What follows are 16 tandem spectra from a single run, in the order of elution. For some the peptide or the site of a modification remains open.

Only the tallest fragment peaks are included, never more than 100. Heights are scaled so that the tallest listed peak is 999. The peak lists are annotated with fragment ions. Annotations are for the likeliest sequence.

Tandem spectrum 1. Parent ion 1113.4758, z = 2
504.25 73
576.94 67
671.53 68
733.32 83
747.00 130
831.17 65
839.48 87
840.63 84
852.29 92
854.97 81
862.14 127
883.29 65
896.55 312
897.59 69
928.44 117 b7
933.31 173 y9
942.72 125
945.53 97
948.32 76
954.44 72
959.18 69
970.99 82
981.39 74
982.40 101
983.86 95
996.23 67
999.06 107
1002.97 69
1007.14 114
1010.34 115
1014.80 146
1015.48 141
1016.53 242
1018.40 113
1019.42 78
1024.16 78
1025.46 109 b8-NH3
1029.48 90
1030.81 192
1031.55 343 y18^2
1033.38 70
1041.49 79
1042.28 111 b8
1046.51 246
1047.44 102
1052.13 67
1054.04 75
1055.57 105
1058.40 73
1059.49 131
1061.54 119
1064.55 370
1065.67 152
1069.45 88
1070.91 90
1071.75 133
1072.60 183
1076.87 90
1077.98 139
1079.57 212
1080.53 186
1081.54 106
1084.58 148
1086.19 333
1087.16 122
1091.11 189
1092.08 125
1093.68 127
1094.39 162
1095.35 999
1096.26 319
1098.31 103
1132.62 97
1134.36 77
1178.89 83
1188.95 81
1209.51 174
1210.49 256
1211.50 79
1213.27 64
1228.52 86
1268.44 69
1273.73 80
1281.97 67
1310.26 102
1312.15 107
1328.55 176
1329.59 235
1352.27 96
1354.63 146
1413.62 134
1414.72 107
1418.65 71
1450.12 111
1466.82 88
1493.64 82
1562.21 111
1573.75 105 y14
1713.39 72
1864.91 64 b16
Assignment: YQSC(+57.02)LFENSYGVEATDEGR with an M+1 precursor
Estimated probability: 0.60
Measured neutral mass: 2224.937 Da (M+1 peak)

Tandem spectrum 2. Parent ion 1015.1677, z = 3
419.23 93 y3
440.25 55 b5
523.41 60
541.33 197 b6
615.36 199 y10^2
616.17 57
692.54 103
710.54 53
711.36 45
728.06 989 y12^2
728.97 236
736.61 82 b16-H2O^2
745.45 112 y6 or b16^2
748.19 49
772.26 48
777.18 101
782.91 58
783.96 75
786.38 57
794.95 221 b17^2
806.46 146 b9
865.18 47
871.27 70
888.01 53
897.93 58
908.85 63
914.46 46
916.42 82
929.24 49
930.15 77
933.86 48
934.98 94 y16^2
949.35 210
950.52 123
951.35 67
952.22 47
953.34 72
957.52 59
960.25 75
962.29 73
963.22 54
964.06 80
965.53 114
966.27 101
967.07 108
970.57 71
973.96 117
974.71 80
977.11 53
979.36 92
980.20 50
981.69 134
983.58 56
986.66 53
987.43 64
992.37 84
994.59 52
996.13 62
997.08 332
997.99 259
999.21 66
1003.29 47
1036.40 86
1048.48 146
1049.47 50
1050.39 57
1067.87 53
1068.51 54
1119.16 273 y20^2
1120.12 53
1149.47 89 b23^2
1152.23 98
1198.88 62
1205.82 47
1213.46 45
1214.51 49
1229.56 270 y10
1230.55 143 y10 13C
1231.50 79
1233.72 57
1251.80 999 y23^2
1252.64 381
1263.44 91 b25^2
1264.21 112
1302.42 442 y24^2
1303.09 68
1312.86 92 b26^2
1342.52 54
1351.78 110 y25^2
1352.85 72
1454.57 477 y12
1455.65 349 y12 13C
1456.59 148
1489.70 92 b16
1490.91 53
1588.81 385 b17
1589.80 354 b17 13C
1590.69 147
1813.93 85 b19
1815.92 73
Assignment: AVAVVTPPAPAAEGEEVPQPEEEQVVDER with an M+1 precursor
Estimated probability: 0.99
Mods: none | Formula: C131H208N34O49 | Bond coverage: 11 of 28 | Measured neutral mass: 3042.481 Da (M+1 peak)

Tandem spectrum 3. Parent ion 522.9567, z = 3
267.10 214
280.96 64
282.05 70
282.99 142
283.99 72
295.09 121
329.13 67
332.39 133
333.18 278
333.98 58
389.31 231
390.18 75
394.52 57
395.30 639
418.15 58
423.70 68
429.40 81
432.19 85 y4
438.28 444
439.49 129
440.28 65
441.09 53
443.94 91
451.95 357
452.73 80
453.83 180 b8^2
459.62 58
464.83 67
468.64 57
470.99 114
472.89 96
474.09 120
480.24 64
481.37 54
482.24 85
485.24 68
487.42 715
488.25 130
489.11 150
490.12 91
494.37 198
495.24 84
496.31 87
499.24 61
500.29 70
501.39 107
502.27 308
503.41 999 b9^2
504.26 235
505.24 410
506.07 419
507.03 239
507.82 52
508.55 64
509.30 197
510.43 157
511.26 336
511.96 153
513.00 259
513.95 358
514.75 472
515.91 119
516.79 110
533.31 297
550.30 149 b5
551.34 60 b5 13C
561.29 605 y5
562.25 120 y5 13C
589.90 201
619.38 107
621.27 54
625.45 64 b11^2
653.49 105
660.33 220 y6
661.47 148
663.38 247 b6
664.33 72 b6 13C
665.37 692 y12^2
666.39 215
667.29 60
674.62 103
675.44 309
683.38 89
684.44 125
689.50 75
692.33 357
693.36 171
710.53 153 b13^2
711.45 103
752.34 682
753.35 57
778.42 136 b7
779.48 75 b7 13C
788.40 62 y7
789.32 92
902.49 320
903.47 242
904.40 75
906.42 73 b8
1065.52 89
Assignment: HVISLLDQVEDVAK with an M+1 precursor
Estimated probability: 0.99
Mods: none | Formula: C69H116N18O23 | Bond coverage: 9 of 13 | Measured neutral mass: 1565.848 Da (M+1 peak)

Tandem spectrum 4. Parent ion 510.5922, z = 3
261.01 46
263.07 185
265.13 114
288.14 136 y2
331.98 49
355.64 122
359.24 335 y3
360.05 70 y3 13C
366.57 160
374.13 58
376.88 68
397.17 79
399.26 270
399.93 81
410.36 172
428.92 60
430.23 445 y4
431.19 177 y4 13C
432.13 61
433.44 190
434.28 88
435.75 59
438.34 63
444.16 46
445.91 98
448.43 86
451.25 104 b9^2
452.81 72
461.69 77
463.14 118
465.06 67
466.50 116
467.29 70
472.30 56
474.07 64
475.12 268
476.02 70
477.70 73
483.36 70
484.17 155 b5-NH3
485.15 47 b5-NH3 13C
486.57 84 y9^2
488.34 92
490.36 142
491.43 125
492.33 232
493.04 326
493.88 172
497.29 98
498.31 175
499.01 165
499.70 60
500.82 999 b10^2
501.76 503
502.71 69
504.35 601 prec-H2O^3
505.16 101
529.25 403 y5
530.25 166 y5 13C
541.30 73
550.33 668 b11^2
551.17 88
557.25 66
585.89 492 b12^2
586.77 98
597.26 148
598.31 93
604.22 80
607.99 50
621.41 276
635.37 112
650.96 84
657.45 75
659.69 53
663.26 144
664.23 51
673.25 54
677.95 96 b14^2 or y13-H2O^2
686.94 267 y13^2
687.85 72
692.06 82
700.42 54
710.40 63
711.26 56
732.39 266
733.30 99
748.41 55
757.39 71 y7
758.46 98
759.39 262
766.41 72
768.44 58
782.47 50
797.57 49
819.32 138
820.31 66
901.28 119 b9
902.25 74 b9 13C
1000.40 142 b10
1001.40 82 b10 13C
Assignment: GVNDDGVDEVVAALR with an M+1 precursor
Estimated probability: 0.99
Mods: none | Formula: C63H105N19O25 | Bond coverage: 8 of 14 | Measured neutral mass: 1528.755 Da (M+1 peak)

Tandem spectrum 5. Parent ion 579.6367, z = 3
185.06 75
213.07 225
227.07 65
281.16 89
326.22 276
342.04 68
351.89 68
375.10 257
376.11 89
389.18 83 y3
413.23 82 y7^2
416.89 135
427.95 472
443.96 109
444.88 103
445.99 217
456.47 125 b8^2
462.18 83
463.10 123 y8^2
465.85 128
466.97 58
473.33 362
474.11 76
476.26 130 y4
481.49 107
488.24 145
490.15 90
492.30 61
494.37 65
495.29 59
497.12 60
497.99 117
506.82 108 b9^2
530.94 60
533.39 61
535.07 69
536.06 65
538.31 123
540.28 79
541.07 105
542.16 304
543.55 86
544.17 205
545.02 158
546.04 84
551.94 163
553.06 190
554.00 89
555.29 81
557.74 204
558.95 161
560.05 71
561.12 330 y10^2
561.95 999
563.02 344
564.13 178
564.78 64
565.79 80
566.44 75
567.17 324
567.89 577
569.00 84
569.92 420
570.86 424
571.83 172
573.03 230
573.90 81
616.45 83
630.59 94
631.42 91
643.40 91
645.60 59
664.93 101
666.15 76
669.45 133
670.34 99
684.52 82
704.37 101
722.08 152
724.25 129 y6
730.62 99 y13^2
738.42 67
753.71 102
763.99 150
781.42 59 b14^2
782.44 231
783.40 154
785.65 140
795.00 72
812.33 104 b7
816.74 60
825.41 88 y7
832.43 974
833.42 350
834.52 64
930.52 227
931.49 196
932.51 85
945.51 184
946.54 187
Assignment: EM(+15.99)PLEPVVTFTSLTR with an M+1 precursor
Estimated probability: 0.40
Measured neutral mass: 1735.888 Da (M+1 peak)

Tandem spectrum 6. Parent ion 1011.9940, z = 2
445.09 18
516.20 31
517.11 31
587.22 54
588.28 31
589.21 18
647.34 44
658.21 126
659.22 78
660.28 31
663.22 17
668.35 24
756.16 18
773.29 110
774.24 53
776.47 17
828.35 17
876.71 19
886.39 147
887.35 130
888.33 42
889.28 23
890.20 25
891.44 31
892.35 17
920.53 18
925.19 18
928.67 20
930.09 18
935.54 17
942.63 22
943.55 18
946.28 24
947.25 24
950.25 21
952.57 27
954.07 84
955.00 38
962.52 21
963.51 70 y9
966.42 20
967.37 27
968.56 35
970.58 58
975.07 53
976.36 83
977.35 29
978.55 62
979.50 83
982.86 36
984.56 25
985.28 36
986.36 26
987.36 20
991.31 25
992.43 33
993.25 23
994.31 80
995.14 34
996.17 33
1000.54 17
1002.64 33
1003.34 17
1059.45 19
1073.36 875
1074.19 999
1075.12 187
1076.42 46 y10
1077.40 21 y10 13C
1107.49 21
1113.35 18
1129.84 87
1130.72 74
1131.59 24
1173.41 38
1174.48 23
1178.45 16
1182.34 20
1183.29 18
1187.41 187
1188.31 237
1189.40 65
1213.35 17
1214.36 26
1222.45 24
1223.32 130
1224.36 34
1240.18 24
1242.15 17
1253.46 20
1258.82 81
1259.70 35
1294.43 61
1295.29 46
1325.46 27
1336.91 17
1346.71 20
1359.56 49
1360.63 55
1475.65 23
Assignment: FLSVTDPSVLADGGDMEIR with an M+1 precursor
Estimated probability: 0.30
Measured neutral mass: 2021.973 Da (M+1 peak)

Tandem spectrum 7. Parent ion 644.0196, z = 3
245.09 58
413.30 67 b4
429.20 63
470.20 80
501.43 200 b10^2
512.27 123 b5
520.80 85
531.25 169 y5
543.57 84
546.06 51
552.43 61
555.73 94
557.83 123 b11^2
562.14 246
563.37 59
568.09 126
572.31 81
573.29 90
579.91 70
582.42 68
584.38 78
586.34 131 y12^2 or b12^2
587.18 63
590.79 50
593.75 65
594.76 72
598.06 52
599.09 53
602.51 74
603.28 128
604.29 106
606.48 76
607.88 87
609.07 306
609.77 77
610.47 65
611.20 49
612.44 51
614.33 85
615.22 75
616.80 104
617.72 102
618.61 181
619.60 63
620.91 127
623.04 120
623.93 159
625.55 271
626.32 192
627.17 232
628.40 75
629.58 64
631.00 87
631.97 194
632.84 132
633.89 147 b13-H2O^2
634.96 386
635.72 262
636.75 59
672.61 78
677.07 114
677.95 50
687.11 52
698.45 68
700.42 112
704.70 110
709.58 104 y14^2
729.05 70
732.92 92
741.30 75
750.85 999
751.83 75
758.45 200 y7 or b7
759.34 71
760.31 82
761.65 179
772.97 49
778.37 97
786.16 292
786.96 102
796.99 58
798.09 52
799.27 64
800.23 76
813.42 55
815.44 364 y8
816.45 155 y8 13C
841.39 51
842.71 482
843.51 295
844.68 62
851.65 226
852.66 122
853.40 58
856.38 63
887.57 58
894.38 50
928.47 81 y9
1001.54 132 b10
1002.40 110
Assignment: ANNLVFVSGVLGLNPETGK with an M+1 precursor
Estimated probability: 0.90
Mods: none | Formula: C86H141N23O27 | Bond coverage: 5 of 18 | Measured neutral mass: 1929.037 Da (M+1 peak)

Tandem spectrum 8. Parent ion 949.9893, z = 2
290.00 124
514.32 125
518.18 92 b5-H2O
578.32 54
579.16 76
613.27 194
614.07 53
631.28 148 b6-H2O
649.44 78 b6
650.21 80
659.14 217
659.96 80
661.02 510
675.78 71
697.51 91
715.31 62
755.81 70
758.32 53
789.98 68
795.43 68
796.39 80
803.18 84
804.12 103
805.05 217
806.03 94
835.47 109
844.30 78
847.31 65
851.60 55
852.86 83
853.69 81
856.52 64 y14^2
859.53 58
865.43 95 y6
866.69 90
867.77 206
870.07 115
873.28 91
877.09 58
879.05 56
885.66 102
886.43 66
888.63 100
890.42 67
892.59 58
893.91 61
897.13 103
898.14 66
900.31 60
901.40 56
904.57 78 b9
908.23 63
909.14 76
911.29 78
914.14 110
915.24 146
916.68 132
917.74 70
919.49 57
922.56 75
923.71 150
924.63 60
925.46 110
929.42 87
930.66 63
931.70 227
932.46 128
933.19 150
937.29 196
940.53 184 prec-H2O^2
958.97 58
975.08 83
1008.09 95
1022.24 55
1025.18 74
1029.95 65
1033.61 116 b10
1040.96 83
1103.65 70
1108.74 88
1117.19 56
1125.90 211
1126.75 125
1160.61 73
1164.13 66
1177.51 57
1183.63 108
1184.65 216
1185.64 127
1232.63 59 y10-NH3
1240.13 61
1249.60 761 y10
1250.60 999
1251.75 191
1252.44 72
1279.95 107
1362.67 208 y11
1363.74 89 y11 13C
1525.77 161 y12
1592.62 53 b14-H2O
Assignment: SVSVYLPGTELWYDLR with an M+1 precursor
Estimated probability: 0.90
Mods: none | Formula: C89H132N20O26 | Bond coverage: 6 of 15 | Measured neutral mass: 1897.964 Da (M+1 peak)

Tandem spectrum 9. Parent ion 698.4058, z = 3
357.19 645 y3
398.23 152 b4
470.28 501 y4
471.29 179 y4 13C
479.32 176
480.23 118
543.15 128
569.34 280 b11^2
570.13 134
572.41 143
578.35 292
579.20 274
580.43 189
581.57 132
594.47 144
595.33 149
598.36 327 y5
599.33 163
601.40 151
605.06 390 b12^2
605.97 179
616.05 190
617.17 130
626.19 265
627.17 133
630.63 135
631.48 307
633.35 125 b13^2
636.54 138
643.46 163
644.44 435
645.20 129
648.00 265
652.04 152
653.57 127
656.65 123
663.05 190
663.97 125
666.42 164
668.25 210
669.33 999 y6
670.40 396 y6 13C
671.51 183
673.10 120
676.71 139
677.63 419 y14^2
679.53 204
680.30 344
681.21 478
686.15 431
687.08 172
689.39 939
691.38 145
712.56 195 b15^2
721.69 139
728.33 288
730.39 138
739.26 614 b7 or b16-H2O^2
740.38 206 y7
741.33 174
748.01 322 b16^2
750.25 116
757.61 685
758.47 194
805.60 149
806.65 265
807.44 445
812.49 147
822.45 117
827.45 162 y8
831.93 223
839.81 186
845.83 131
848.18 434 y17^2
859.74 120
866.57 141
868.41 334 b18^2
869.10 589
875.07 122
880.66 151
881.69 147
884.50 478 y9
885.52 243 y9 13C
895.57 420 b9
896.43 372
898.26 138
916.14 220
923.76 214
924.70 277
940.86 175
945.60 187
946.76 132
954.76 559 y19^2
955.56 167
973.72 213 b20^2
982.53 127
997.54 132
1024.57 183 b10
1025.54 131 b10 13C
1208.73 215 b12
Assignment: AINVDILGVELAGSAAQLPLK with an M+1 precursor
Estimated probability: 0.99
Mods: none | Formula: C94H162N24O29 | Bond coverage: 14 of 20 | Measured neutral mass: 2092.196 Da (M+1 peak)

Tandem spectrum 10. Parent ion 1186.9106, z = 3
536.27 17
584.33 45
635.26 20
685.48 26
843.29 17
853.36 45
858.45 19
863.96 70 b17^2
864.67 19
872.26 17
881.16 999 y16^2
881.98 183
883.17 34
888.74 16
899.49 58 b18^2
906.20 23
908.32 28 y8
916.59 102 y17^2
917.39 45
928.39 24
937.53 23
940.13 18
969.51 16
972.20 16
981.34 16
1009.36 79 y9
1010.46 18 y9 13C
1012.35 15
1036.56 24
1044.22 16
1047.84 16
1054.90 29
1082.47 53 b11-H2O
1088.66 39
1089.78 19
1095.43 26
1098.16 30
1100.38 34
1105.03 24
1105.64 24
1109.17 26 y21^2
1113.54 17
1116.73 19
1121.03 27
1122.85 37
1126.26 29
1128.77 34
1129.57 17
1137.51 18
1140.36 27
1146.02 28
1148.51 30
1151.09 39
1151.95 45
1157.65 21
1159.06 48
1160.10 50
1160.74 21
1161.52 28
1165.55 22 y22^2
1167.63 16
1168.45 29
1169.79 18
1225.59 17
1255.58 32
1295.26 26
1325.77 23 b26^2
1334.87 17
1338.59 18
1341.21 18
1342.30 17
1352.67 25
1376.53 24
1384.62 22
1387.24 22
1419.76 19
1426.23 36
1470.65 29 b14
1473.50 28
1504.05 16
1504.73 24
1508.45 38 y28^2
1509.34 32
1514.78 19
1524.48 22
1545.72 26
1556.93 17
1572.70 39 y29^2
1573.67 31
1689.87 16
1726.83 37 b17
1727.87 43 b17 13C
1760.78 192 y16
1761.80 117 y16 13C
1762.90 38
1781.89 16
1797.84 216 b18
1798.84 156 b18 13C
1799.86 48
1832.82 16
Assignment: AASAIEPFALEQLEANAAPPEVSELTSADVMEEK with an M+1 precursor
Estimated probability: 0.90
Mods: none | Formula: C154H245N37O57S | Bond coverage: 9 of 33 | Measured neutral mass: 3557.710 Da (M+1 peak)

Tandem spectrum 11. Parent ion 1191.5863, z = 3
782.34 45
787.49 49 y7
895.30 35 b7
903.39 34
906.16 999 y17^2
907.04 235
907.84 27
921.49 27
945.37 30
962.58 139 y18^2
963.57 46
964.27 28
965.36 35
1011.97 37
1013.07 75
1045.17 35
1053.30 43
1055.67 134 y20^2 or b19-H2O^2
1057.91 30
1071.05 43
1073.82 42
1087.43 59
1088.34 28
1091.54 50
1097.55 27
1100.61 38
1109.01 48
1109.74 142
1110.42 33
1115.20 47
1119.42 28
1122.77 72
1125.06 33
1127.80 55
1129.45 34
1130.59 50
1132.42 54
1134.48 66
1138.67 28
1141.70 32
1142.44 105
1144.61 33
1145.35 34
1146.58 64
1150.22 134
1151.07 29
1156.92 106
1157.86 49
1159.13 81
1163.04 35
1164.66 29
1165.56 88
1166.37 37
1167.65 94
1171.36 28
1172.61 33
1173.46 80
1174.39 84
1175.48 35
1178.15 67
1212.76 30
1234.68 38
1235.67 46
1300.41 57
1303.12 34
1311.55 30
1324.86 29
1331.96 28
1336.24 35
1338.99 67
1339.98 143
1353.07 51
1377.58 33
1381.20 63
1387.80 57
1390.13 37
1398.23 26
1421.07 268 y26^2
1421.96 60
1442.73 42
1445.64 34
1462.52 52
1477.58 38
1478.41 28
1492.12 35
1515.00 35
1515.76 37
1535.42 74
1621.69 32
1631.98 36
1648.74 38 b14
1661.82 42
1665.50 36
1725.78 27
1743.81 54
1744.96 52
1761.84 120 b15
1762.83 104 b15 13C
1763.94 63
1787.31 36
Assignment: TELC(+57.02)DLYGSFLYSVLPPGDEDLKGDEVEVIAK with an M+1 precursor
Estimated probability: 0.90
Mods: carbamidomethylation on C4 | Formula: C160H247N35O55S | Bond coverage: 5 of 31 | Measured neutral mass: 3571.737 Da (M+1 peak)

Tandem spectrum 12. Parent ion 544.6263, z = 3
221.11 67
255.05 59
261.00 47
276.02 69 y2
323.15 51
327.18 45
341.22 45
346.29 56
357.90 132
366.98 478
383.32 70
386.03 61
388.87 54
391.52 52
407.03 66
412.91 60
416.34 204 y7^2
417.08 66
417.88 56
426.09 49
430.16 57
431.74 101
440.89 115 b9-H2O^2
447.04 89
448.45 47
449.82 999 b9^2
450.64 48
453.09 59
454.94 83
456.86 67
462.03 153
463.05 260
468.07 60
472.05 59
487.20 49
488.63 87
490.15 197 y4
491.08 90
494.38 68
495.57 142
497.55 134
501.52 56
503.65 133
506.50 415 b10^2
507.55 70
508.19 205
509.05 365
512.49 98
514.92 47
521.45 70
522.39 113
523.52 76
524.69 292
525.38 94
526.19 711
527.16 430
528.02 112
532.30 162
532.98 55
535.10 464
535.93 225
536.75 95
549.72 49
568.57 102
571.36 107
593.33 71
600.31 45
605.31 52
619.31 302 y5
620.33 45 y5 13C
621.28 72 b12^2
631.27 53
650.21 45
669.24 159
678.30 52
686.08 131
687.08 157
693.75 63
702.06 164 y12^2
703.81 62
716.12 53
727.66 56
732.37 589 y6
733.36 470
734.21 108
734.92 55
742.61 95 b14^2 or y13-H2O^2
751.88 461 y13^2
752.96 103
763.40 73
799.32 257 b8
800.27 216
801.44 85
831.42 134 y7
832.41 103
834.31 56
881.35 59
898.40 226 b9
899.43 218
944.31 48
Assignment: GAVDDLDLVIETLEK with an M+2 precursor
Estimated probability: 0.99
Mods: none | Formula: C71H120N16O27 | Bond coverage: 8 of 14 | Measured neutral mass: 1630.857 Da (M+2 peak)

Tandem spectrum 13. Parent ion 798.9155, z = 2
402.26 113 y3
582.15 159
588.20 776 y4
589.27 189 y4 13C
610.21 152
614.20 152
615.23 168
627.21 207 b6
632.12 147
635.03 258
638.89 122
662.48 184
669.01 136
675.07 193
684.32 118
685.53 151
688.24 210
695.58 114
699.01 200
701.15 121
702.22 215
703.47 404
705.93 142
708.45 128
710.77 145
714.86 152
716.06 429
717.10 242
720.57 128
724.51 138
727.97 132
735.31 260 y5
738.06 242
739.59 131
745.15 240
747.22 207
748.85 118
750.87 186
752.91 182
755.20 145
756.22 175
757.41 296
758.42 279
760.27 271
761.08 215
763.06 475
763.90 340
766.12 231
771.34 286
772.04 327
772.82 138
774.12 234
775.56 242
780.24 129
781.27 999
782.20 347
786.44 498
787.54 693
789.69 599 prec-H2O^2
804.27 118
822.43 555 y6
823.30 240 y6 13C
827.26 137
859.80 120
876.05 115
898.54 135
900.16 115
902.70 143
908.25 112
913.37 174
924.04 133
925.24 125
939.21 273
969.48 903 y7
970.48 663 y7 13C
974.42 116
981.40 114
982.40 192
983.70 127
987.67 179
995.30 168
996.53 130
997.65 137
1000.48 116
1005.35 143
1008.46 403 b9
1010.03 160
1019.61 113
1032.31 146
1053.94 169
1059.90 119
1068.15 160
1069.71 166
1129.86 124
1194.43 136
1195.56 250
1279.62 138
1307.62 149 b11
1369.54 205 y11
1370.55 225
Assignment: LLADDVFSFWLNR with an M+1 precursor
Estimated probability: 0.99
Mods: none | Formula: C76H110N18O20 | Bond coverage: 7 of 12 | Measured neutral mass: 1595.816 Da (M+1 peak)

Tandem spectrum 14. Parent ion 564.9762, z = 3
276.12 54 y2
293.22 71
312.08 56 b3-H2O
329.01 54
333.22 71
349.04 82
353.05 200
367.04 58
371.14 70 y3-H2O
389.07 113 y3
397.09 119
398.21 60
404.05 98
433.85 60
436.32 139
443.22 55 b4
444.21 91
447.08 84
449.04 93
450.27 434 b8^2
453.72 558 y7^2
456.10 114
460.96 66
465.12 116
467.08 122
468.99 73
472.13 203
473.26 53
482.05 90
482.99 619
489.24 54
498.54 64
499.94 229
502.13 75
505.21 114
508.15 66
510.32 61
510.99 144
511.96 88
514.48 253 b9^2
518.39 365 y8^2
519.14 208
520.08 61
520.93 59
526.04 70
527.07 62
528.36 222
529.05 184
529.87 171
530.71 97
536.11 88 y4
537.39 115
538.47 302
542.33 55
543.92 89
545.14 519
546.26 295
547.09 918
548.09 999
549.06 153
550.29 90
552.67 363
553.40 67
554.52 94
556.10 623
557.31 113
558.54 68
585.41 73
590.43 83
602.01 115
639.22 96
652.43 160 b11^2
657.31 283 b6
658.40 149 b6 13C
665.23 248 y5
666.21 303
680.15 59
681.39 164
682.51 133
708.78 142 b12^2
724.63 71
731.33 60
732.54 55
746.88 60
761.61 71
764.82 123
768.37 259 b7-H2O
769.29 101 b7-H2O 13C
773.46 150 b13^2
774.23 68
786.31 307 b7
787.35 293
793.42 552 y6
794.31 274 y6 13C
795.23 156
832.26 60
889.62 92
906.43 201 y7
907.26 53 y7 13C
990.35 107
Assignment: LSEILTEIQEFLEK with an M+1 precursor
Estimated probability: 0.99
Mods: none | Formula: C77H126N16O26 | Bond coverage: 9 of 13 | Measured neutral mass: 1691.907 Da (M+1 peak)

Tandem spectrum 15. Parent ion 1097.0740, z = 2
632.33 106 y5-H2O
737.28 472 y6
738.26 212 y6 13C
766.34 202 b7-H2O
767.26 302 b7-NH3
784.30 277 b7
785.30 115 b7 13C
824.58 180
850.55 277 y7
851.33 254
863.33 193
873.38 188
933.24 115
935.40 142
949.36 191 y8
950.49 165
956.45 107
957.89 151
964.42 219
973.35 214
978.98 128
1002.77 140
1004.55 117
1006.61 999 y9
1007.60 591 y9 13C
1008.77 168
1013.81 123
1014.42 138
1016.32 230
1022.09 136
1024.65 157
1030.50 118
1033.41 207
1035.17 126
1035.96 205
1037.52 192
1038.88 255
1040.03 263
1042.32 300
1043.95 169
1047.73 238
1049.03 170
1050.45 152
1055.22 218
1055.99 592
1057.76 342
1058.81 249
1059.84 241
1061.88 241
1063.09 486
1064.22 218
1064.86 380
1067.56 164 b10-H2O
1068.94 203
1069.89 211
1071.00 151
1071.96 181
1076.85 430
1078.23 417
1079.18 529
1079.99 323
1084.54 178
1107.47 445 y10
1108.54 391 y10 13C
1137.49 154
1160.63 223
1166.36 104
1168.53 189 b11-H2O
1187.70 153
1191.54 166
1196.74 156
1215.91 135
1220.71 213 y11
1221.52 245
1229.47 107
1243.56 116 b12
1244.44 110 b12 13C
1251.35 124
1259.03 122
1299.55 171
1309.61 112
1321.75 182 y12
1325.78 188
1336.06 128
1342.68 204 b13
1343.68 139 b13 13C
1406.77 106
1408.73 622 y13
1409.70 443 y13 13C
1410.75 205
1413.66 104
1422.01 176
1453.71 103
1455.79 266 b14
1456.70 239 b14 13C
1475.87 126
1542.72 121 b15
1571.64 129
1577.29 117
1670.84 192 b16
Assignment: EVNIDNVSTLTGVISQIFDK with an M+1 precursor
Estimated probability: 0.98
Mods: none | Formula: C96H158N24O34 | Bond coverage: 10 of 19 | Measured neutral mass: 2192.133 Da (M+1 peak)

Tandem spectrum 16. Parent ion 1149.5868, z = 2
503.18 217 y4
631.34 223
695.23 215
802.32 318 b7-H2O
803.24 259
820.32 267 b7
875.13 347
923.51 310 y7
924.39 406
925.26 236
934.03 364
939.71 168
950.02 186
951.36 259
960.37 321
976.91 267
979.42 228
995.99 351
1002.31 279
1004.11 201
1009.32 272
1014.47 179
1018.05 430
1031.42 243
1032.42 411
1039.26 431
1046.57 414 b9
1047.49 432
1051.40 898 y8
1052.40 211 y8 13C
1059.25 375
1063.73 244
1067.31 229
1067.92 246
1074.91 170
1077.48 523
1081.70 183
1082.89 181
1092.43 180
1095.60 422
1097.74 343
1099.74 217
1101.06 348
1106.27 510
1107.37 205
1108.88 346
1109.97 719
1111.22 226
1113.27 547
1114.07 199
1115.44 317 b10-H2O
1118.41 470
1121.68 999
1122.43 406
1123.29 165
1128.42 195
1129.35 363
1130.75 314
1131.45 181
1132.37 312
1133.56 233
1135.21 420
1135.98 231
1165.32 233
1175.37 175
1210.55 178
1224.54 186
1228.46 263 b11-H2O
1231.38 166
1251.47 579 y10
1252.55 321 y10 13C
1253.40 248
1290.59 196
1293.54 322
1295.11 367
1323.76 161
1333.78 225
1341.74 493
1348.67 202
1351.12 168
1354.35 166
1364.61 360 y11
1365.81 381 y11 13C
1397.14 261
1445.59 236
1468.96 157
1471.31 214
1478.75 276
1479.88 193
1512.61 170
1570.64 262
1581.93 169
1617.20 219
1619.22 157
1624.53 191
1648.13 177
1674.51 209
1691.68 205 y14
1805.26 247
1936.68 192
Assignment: ETDFIDVLLSIQQEYNLTR with an M+1 precursor
Estimated probability: 0.85
Mods: none | Formula: C102H161N25O35 | Bond coverage: 7 of 18 | Measured neutral mass: 2297.159 Da (M+1 peak)

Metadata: Enzyme used for proteolysis: trypsin. The spectra were recorded with CID fragmentation. The fragment scans are low resolution (about ±0.5 m/z).